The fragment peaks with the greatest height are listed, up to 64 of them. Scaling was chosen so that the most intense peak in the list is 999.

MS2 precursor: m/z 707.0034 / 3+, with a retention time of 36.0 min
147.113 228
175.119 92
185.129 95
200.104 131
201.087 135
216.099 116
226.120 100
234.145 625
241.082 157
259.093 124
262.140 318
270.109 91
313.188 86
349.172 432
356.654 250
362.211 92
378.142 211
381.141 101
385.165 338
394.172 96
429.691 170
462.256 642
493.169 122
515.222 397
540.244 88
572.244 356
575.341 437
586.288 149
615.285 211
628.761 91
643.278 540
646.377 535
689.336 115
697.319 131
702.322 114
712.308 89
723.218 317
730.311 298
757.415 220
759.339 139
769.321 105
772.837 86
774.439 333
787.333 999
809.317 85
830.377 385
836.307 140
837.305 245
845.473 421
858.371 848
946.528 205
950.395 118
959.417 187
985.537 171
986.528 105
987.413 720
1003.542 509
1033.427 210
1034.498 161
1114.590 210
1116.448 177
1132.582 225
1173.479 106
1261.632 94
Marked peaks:
m/z 147.113: y1+
m/z 234.145: y2+
m/z 349.172: y3+
m/z 462.256: y4+
m/z 575.341: y5+
m/z 646.377: y6+
m/z 774.439: y7+
m/z 845.473: y8+
m/z 946.528: y9+
m/z 1003.542: y10+
m/z 1132.582: y11+
m/z 1261.632: y12+
m/z 515.222: b5+
m/z 572.244: b6+
m/z 643.278: b7+
m/z 730.311: b8+
m/z 787.333: b9+
m/z 394.172: b9++
m/z 858.371: b10+
m/z 429.691: b10++
m/z 987.413: b11+
m/z 1116.448: b12+
m/z 1173.479: b13+
m/z 772.837: b17++
m/z 757.415: y7-NH3+
m/z 985.537: y10-H2O+
m/z 712.308: b8-H2O+
m/z 356.654: b8-H2O++
m/z 769.321: b9-H2O+
m/z 385.165: b9-H2O++
m/z 628.761: b14-H2O++
m/z 615.285: a7+
m/z 702.322: a8+
m/z 759.339: a9+
m/z 830.377: a10+
m/z 959.417: a11+
m/z 185.129: int(AL)
m/z 200.104: int(AQ)
m/z 201.087: int(AE)
m/z 216.099: int(GAS)
m/z 241.082: int(EE-H2O)
m/z 259.093: int(EE)
m/z 313.188: int(QAL)
Call: REGGDGASGAEEGTAQALLDSK (prob. 0.99)
Modified residues: none; Elemental formula: C84H139N27O37; Error: +2.8 ppm; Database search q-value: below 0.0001; Precursor neutral mass: 2117.988 Da

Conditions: Digestion was done with trypsin. Fragmentation: HCD.